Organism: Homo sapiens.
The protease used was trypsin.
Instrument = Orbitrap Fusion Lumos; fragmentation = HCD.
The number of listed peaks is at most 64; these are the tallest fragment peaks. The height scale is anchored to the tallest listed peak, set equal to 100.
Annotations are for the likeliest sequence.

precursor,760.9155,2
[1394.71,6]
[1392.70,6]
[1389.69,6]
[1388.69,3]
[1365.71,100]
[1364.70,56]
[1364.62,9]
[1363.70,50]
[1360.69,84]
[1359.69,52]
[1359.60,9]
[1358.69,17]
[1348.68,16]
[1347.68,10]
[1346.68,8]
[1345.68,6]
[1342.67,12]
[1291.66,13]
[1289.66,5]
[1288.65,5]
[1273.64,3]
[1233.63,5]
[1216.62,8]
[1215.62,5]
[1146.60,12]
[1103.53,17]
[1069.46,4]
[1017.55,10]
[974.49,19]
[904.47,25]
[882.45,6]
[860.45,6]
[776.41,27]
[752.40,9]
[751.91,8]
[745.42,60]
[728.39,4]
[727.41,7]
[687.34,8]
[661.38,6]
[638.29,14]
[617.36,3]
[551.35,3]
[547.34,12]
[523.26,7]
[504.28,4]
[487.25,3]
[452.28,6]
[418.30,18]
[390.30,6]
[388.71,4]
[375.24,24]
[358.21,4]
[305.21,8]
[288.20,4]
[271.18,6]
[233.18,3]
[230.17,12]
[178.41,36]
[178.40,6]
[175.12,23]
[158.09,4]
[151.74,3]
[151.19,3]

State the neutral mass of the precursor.
Evaluating 2 × (m/z − 1.00728) gives 1519.816 Da.

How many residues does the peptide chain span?
Peptide length = 10 residues.

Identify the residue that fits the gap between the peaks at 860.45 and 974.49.
Observed difference: 114.04. Matching residue: asparagine (N). Residue mass: 114.04.

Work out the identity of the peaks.
- y1-NH3, 158.09
- y1, 175.12
- y2-NH3, 271.18
- y2, 288.20
- cleaved tag, 305.21
- y3-NH3, 358.21
- y3, 375.24
- a1, 390.30
- b1, 418.30
- y4-NH3, 487.25
- y4, 504.28
- b2, 547.34
- y5, 617.36
- b3, 661.38
- y6-H2O, 727.41
- y6-NH3, 728.39
- y6, 745.42
- precursor-H2O²⁺, 751.91
- precursor-NH3²⁺, 752.40
- b4, 776.41
- y7, 860.45
- b5, 904.47
- y8, 974.49
- b6, 1017.55
- y9, 1103.53
- b7, 1146.60
- b8-H2O, 1215.62
- b8, 1233.63

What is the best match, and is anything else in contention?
{"(tmtpro)-LENDQIESLR": 0.99}